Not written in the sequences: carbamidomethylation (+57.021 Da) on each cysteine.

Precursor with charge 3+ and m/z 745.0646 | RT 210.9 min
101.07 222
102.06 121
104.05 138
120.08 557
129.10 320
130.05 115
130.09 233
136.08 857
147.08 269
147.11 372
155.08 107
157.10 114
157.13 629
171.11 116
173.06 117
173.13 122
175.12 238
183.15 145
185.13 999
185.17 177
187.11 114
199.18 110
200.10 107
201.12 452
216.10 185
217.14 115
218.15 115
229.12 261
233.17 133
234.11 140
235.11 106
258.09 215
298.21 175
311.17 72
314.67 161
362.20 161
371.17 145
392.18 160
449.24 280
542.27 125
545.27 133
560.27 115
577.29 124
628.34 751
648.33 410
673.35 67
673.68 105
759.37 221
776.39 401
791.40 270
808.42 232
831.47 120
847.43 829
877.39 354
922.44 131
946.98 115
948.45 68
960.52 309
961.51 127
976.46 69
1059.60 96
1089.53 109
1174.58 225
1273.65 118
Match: (carb)-AIIPCIKGYDVIAQAQSGTGK
ID confidence: 50%
Other candidates: (carb)-AILPCIKGYDVIAQAQSGTGK (prob. 50%)
The I/L forms fit the peaks equally well.
Neutral mass: 2232.172 Da
Fragment ions under the best match: imm(Y) = 136.08, y(9) = 847.43, y(7) = 648.33, y(8) = 776.39, y(1) = 147.11, y(1)-H2O = 129.10, y(10) = 960.52, y(5) = 449.24, y(1)-NH3 = 130.09, b(10) = 1174.58, imm(Q) = 101.07, y(8)-NH3 = 759.37, GTG internal = 216.10, y(4) = 362.20, IPC internal = 371.17, y(6) = 577.29, b(11) = 1273.65, y(18)++ = 946.98, y(6)-NH3 = 560.27, y(2)-NH3 = 187.11, y(11) = 1059.60

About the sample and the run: Source organism: Homo sapiens. Sample details: material: cell line; strain: IGROV1CP. Digestion was done with trypsin. Fragmentation type: HCD.